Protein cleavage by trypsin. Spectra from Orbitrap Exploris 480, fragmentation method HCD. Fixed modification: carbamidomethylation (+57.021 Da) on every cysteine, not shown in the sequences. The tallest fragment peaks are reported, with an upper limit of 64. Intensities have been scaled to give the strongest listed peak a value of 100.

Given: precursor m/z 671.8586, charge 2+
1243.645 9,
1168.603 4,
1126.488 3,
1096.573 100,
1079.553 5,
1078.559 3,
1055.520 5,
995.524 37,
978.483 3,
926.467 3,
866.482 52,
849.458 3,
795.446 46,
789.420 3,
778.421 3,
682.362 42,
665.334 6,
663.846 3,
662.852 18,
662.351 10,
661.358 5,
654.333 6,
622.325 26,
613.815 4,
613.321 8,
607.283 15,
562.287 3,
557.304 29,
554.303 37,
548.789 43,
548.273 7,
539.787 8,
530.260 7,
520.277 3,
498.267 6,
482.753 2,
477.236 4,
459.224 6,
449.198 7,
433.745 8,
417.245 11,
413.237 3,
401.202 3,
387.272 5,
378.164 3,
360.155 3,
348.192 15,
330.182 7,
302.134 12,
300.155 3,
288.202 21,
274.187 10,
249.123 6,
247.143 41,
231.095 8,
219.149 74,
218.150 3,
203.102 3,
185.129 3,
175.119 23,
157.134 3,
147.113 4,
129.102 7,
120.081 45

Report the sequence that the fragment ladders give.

The precursor's neutral mass is 1341.703 Da, given m/z 671.8586 and charge 2+.

Starting from water plus a proton (19.018), the y series reads from the C-terminus:
y1 175.119: +156.101 = R
y2 288.202: +113.083 = L/I
y3 417.245: +129.043 = E
y4 554.303: +137.058 = H
y5 682.362: +128.059 = Q
y6 795.446: +113.084 = L/I
y7 866.482: +71.036 = A
y8 995.524: +129.042 = E
y9 1096.573: +101.049 = T
y10 1243.645: +147.072 = F
From the final y ion to the whole peptide (MH+): 99.06 = V

b fragments, read from the N-terminus, starting with one proton (1.007):
b2 247.143: +246.136 = a mass that would fit F + V
b3 348.192: +101.049 = T
b4 477.236: +129.044 = E
b5 548.273: +71.037 = A
b6 661.358: +113.085 = L/I
b7 789.420: +128.062 = Q
b8 926.467: +137.047 = H
b9 1055.520: +129.053 = E
b10 1168.603: +113.083 = L/I
Between the last b ion and the whole peptide (MH+ - H2O): 156.10 = R

It matches VFTEALQHELR, which is 1341.704 Da by calculation. Note that the steps do not separate L from I.

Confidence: 0.99
Annotated peaks:
y1 +R	175.119
y2 +L	288.202
y3 +E	417.245
y4 +H	554.303
y5 +Q	682.362
y6 +L	795.446
y7 +A	866.482
y7^2+	433.745
y8 +E	995.524
y8^2+	498.267
y9 +T	1096.573
y9^2+	548.789
y10 +F	1243.645
y10^2+	622.325
b2 +VF	247.143
b3 +T	348.192
b4 +E	477.236
b5 +A	548.273
b6 +L	661.358
b7 +Q	789.420
b8 +H	926.467
b9 +E	1055.520
b10 +L	1168.603
y5-17	665.334
y6-17	778.421
y7-17	849.458
y9-18	1078.559
y9-17	1079.553
y9-18^2+	539.787
y10-18^2+	613.321
y10-17^2+	613.815
b3-18	330.182
b4-18	459.224
b5-18	530.260
a2	219.149
a5	520.277
p-18^2+	662.852
int(AL-28)	157.134
int(AL)	185.129
int(FT)	249.123
int(TEA)	302.134
int(FTE-18)	360.155
int(FTE)	378.164
F immonium	120.081